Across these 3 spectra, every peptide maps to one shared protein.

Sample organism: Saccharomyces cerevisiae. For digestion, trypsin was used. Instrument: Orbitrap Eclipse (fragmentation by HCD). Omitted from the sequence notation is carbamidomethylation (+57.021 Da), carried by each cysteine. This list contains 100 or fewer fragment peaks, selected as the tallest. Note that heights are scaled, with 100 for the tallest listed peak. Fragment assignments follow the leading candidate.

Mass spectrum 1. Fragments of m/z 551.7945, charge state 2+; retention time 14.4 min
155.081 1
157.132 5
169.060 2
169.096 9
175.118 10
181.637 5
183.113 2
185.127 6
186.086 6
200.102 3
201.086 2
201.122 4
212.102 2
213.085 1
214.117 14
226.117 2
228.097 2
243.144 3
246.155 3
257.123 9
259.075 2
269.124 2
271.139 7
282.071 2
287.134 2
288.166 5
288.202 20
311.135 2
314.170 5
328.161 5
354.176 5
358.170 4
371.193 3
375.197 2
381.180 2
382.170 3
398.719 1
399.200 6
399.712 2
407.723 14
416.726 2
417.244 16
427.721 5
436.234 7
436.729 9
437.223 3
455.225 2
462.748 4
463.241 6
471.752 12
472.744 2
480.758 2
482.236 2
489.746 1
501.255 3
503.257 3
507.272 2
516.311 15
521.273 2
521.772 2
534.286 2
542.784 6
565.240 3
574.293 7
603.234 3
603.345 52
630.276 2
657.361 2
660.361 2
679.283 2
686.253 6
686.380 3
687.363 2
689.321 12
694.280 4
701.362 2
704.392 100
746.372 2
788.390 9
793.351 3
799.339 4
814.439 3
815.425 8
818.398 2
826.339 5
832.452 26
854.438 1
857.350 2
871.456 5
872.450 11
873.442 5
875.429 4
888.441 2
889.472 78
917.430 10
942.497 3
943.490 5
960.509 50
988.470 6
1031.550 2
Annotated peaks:
y1 175.118
int GQ 186.086
int AAG 200.102
b3 214.117
a4 243.144
int AGQ 257.123
int GQT-H2O 269.124
b4 271.139
int GQT 287.134
y2 288.202
int AAGQ 328.161
int AGQT 358.170
b5-NH3 382.170
b5 399.200
y7-H2O++ 407.723
y7++ 416.726
y3 417.244
y8-H2O++ 436.234
y8-NH3++ 436.729
y9-H2O++ 471.752
y9++ 480.758
b6-H2O 482.236
y10-H2O++ 507.272
y4 516.311
p-H2O++ 542.784
y5 603.345
y6-H2O 686.380
y6-NH3 687.363
y6 704.392
y7-H2O 814.439
y7-NH3 815.425
y7 832.452
y8-H2O 871.456
y8-NH3 872.450
y8 889.472
y9-H2O 942.497
y9-NH3 943.490
y9 960.509
y10 1031.550
Best match: AAAGQTSVEIR (almost certain, 99%)

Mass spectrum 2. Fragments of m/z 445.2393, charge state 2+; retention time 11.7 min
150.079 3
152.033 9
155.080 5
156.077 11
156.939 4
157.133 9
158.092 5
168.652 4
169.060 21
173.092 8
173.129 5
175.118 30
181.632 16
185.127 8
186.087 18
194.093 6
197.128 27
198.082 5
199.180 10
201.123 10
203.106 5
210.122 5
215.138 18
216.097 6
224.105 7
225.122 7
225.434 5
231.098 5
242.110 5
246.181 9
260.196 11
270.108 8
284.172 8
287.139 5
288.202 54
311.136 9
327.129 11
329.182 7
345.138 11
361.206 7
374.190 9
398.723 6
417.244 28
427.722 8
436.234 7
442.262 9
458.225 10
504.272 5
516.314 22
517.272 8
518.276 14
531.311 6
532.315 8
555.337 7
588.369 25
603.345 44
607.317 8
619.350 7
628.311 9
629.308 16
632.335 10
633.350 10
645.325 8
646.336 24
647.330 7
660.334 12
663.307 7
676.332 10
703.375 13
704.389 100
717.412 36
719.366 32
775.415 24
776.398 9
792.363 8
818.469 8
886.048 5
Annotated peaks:
a2 158.092
b2-NH3 169.060
y1 175.118
b2 186.087
b3-NH3 270.108
y2 288.202
y3 417.244
p-H2O++ 436.234
y4 516.314
y5 603.345
y6 704.389
Best match: GQTSVEIR (almost certain, 99%)

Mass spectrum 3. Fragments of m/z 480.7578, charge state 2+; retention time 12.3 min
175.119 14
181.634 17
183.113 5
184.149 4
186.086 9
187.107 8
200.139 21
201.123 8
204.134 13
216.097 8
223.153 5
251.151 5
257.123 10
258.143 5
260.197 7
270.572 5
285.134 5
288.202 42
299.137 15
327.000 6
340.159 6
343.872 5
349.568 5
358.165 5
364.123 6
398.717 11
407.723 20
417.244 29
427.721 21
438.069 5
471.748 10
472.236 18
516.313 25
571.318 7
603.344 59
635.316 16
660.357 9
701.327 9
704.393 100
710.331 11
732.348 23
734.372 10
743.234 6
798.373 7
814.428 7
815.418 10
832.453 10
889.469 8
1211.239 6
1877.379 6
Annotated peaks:
y1 175.119
int GQ 186.086
int SV 187.107
b3 257.123
y2 288.202
b4-H2O 340.159
y7-H2O++ 407.723
y3 417.244
p-H2O++ 471.748
y4 516.313
y5 603.344
y6 704.393
y7-NH3 815.418
y7 832.453
y8 889.469
Best match: AGQTSVEIR (almost certain, 99%)

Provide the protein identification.
Import motor subunit, mitochondrial (SSC1, P0CS90).

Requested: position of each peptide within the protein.
AAAGQTSVEIR (452-462), AGQTSVEIR (454-462), GQTSVEIR (455-462).

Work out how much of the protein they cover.
Of 654 residues, they cover 11 (2%).